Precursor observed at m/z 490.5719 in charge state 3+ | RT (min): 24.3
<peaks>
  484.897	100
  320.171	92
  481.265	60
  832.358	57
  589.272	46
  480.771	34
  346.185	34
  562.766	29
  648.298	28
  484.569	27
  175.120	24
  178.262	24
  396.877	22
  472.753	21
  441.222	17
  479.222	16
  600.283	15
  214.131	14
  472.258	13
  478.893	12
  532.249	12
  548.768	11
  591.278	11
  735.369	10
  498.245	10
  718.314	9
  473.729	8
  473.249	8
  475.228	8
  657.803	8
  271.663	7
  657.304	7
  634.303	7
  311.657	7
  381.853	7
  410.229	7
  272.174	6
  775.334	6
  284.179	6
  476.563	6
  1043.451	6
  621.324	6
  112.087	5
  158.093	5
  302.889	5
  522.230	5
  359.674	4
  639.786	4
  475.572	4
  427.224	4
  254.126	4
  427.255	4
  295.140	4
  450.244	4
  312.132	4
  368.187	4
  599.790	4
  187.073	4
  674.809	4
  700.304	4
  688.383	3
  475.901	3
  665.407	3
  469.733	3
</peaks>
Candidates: {"NRRPNGGEGGEGNR": "99%"}
Mods: none; Chemical formula: C55H92N26O22; Explained intensity: 55%; Backbone bonds with an ion: 11 of 13; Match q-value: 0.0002; Protein: ATP-dependent DNA helicase protein (mgpS, Q2K320); Residues: 940-953; Species: Rhizobium etli; Neutral mass: 1468.694 Da; Residues the ladder does not order: N1-R2, P4-N5
Fragment matches: 112.087 [Imm-R-NH3], 158.093 [y1-NH3], 175.120 [y1], 187.073 [internal-GE], 214.131 [b3++], 254.126 [b2-NH3], 295.140 [y6++], 346.185 [y3], 368.187 [b7-NH3++], 410.229 [b3-NH3], 427.255 [b3], 441.222 [b8++], 469.733 [b9++], 475.228 [y4], 484.569 [p-H2O+++], 484.897 [p-NH3+++], 498.245 [b10++], 522.230 [y11++], 532.249 [y5], 562.766 [b11++], 589.272 [y6], 591.278 [b12++], 600.283 [y12++], 621.324 [b5-NH3], 639.786 [b13-NH3++], 648.298 [b13++], 700.304 [y7-H2O], 718.314 [y7], 735.369 [b7-NH3], 775.334 [y8], 832.358 [y9], 1043.451 [y11]

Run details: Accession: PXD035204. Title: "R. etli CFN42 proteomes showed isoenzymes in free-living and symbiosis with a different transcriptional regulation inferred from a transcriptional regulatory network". Source organism: Rhizobium etli CFN 42. Sample conditions: strain: CFN42; material: bacteroids from root nodules; setting: symbiosis with Phaseolus vulgaris; time: 18 days post-inoculation. Proteolytic enzyme: trypsin. Acquired on LTQ with HCD.